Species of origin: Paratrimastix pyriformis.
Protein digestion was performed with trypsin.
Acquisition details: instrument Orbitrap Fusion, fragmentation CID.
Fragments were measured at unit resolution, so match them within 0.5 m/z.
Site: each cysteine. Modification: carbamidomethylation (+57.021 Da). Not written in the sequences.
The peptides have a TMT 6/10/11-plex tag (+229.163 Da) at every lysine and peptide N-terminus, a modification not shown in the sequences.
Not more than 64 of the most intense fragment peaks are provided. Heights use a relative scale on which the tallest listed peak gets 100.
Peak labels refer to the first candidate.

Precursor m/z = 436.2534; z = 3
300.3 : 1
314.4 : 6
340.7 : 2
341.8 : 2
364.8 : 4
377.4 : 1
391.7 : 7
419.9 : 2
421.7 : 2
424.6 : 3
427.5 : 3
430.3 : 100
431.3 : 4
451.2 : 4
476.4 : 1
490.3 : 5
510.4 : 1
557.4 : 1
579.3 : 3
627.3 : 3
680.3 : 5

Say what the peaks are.
430.3 → precursor-H2O^3
314.4 → b3^2
490.3 → b2
680.3 → y5
364.8 → b4^2
451.2 → y3
579.3 → y4
627.3 → b3
340.7 → y5^2

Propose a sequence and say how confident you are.
FLHTQYLR (prob. 0.99)

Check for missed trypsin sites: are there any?
No missed cleavages.

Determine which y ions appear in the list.
y3, y4 and y5.